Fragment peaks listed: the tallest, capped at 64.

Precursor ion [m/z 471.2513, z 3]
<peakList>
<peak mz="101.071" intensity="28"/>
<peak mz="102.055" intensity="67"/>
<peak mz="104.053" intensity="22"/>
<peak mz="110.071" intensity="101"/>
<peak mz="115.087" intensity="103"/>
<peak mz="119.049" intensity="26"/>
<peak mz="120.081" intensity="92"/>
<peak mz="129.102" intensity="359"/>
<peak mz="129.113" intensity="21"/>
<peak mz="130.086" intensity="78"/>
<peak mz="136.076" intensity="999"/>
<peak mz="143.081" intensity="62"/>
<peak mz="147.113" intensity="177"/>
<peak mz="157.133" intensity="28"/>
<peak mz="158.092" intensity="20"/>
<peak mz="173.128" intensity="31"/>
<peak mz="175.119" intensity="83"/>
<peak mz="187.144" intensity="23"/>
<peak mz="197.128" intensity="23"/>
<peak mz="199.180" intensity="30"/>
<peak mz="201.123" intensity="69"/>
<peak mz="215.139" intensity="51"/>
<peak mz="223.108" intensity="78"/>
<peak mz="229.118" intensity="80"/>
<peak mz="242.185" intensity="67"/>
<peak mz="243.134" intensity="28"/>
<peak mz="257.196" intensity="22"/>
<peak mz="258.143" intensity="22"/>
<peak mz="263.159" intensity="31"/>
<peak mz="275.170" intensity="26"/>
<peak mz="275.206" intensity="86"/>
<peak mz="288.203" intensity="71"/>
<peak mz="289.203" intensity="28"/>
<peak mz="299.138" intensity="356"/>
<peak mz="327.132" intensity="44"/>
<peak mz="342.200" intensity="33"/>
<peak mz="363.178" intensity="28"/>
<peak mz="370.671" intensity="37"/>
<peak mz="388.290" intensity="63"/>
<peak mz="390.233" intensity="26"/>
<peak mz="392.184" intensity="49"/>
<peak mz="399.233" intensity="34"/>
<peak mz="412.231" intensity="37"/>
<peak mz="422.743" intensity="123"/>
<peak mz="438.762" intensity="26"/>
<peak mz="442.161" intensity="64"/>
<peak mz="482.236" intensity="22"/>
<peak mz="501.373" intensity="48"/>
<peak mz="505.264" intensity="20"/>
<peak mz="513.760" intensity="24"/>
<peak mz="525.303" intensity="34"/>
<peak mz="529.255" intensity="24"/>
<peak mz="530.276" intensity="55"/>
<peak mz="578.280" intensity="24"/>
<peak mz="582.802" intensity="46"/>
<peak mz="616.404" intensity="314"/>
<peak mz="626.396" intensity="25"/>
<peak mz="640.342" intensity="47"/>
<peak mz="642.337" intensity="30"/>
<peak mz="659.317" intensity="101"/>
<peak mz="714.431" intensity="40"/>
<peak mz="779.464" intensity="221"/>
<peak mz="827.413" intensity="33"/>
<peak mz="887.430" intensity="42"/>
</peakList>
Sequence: LREMELDLHQK (prob. 0.99)
Intensity explained: 24%; Species: Homo sapiens
Assigned peaks: immonium Q = 101.071 | immonium E = 102.055 | immonium M = 104.053 | immonium H = 110.071 | y1-18 = 129.102 | immonium R = 129.113 | y1-17 = 130.086 | y1 = 147.113 | y2-17 = 258.143 | y4(2+) = 263.159 | y2 = 275.170 | b3 = 399.233 | y3 = 412.231 | b4 = 530.276 | y5 = 640.342 | b5 = 659.317 | b7 = 887.430

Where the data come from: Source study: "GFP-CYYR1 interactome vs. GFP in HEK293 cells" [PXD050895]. This one is from Homo sapiens. Digestion protease: trypsin. Spectra were recorded on Q Exactive HF-X using HCD fragmentation.